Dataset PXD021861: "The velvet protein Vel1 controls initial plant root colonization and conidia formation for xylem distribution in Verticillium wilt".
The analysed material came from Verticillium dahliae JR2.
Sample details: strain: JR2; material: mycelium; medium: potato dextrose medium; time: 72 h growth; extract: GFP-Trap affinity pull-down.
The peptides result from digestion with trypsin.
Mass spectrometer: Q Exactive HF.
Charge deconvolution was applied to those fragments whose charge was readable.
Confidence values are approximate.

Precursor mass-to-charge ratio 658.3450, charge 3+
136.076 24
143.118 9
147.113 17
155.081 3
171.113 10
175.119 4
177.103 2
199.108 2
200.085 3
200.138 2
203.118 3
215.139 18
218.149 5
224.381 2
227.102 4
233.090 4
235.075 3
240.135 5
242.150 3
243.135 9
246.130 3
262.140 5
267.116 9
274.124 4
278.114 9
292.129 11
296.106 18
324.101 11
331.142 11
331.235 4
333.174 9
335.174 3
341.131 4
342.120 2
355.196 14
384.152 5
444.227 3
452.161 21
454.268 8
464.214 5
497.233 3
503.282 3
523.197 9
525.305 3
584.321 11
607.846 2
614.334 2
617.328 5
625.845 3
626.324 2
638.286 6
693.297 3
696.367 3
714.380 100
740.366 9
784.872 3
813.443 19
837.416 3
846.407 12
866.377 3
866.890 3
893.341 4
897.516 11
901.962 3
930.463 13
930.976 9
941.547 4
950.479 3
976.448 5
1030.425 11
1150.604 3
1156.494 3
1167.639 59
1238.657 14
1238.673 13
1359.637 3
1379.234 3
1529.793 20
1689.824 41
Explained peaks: [(136.076, "immonium Y"), (143.118, "a2"), (147.113, "y1"), (171.113, "b2"), (199.108, "int(PE-CO)"), (200.138, "y2-H2O"), (218.149, "y2"), (227.102, "int(PE)"), (274.124, "int(IC[+57.0215])"), (292.129, "int(YQ)"), (296.106, "int(C[+57.0215]Y-CO)"), (324.101, "int(C[+57.0215]Y)"), (331.142, "int(GIC[+57.0215])"), (331.235, "y3"), (355.196, "int(PEK)"), (384.152, "int(PNGD)"), (444.227, "b4"), (452.161, "int(C[+57.0215]YQ)"), (454.268, "int(PEKV)"), (497.233, "int(PNGDL)"), (503.282, "y5"), (523.197, "int(C[+57.0215]YQA)"), (584.321, "y11^2+"), (617.328, "y6"), (696.367, "y7-H2O"), (714.380, "y7"), (813.443, "y8"), (901.962, "y16^2+"), (930.463, "y17^2+"), (941.547, "y9"), (1150.604, "y11-NH3"), (1167.639, "y11"), (1238.673, "y12"), (1529.793, "y14"), (1689.824, "y15")]
Sequence: LGIC[+57.0215]YQAPEKVPNGDLAK
Confidence: almost certain, 99%
Elemental formula: C87H141N23O27S
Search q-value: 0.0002
Source protein: Tubulin alpha chain (BJF96_g4905, A0A444SAD9)
Protein positions: 353-370
Order not fixed by the main ion series: Y5-Q6, P8-E9, G14-D15